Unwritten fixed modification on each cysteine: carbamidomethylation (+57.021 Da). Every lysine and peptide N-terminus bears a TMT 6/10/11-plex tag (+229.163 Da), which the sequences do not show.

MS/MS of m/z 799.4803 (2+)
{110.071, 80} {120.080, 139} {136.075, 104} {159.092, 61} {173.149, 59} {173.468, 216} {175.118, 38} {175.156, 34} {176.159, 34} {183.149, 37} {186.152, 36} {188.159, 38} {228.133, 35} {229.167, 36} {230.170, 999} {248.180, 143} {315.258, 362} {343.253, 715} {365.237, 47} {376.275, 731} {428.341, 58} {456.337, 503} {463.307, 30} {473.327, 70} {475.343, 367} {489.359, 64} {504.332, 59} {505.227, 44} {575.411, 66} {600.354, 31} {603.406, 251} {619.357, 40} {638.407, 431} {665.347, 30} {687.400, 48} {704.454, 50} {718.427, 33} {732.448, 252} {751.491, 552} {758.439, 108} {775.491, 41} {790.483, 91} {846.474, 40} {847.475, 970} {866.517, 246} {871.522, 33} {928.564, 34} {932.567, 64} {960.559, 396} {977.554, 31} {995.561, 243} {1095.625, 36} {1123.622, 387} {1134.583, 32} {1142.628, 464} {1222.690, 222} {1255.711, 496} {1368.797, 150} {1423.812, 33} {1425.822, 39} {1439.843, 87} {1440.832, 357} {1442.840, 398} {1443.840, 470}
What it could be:
* ILFEDIYVK, 99%
Elemental formula: C72[13C]8H126N12[15N]2O19
Error: -4.5 ppm
Share of listed intensity explained: 75%
Backbone bonds with an ion: 8 of 8
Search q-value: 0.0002
Stretches of unproven order: none
Explained peaks: 120.08: immonium F | 136.08: immonium Y | 230.17: cleaved tag | 315.26: a1 | 343.25: b1 | 376.28: y1 | 428.34: a2 | 456.34: b2 | 475.34: y2 | 505.23: internal LFED | 575.41: a3 | 603.41: b3 | 619.36: y8-H2O²⁺ | 638.41: y3 | 704.45: a4 | 732.45: b4 | 751.49: y4 | 790.48: precursor-H2O²⁺ | 847.48: b5 | 866.52: y5 | 932.57: a6 | 960.56: b6 | 977.55: y6-H2O | 995.56: y6 | 1095.63: a7 | 1123.62: b7 | 1142.63: y7 | 1222.69: b8 | 1255.71: y8

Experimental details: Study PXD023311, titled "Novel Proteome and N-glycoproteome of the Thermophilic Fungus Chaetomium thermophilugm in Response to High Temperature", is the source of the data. Source species: Thermochaetoides thermophila. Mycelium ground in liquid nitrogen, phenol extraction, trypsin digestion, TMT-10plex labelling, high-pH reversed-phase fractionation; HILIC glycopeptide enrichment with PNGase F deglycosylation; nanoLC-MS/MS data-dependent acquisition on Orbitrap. Recorded for this sample: strain: CGMCC 3.17990; material: mycelium; medium: CCM medium; time: 3 days growth; temperature: 30, 50 and 55 °C mixed in one TMT set; fraction: 10. Digest: trypsin. These are HCD spectra acquired on Q Exactive Plus.